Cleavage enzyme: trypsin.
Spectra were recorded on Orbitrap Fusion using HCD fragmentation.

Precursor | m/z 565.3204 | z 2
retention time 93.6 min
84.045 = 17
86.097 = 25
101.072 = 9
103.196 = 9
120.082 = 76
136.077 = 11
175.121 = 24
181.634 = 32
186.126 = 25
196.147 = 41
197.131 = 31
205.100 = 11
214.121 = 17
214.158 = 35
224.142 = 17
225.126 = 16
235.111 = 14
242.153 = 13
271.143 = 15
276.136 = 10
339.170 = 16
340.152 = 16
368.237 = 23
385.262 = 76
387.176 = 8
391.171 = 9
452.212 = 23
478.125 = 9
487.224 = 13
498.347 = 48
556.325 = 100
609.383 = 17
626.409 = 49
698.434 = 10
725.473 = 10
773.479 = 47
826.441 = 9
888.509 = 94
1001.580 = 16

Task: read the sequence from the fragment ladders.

A neutral mass of 1128.626 Da follows from the precursor at m/z 565.3204 with charge 2+.

y series, C-terminal residue first, counted from water plus a proton (19.018):
y1 175.121: +156.103 = R
y3 385.262: +210.141 = a gap consistent with L/I + P
y4 498.347: +113.085 = L/I
y5 626.409: +128.062 = Q
y6 773.479: +147.070 = F
y7 888.509: +115.030 = D
y8 1001.580: +113.071 = L/I
Final y -> MH+: 128.05 = Q

These steps get as far as QLDFQL[210.141 Da]R, leaving the gaps open. L = Leu or Ile.

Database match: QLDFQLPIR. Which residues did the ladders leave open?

210.141 = PI (calculated 210.137)
Peptide mass: 1128.629 Da (calculated).

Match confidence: firm, 99%
Fragment annotation: [(175.12, "y1"), (385.26, "y3"), (498.35, "y4"), (626.41, "y5"), (773.48, "y6"), (888.51, "y7"), (1001.58, "y8"), (242.15, "b2"), (368.24, "y3-NH3"), (609.38, "y5-NH3"), (224.14, "b2-H2O"), (225.13, "b2-NH3"), (339.17, "b3-H2O"), (340.15, "b3-NH3"), (487.22, "b4-NH3"), (101.07, "a1"), (214.16, "a2"), (556.33, "precursor-H2O 2+"), (276.14, "int. FQ"), (84.05, "immonium Q-NH3"), (86.10, "immonium L/I"), (120.08, "immonium F")]